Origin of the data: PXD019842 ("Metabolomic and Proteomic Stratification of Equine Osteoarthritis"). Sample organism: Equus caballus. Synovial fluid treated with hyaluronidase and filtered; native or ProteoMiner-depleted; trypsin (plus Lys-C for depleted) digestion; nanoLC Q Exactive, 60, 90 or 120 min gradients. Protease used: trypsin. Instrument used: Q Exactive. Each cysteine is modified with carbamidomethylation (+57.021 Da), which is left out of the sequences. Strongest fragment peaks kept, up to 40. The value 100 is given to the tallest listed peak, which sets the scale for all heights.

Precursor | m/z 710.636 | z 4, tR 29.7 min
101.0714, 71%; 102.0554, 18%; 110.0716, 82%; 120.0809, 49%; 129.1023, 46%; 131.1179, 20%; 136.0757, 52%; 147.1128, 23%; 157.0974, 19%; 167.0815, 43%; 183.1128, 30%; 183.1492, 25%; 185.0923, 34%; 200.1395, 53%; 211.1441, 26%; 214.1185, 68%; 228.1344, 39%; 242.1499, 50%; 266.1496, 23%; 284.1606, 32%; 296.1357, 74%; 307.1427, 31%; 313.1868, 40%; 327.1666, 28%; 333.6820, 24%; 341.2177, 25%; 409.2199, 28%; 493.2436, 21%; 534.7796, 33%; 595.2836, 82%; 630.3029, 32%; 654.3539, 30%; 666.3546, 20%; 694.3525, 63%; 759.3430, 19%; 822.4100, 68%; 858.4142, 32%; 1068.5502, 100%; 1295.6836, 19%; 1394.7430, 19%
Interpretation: TGHIGEVQPSVLQVVNLPIVEHSVCK
Posterior probability: 99%
Modified residues: only the fixed ones | Formula: C125H207N35O38S | Calculated monoisotopic mass: 2838.5062 Da | Bonds covered: 14 of 25 | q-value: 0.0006 | Source protein: Prothrombin (F2, F7BFJ1) | Location: 512-537 | Termini: one end was not made by the enzyme
What each peak is: y9 (1068.55), b6 (595.28), imm H (110.07), b3 (296.14), imm Q (101.07), internal VN (214.12), b8 (822.41), b7 (694.35), internal VQ-CO (200.14), internal LQ (242.15), y1-H2O (129.10), internal PS-H2O (167.08), internal VVN (313.19), internal VQ (228.13), internal PS (185.09), y9(2+) (534.78), internal PSV (284.16), y7 (858.41), y5 (630.30), y2 (307.14), b4 (409.22), internal LP (211.14), internal LP-CO (183.15), internal VLQ (341.22), y1 (147.11), internal PSV-H2O (266.15), y4 (493.24), a7 (666.35), y6 (759.34), internal PS-CO (157.10), y12 (1394.74), y11 (1295.68), imm E (102.06)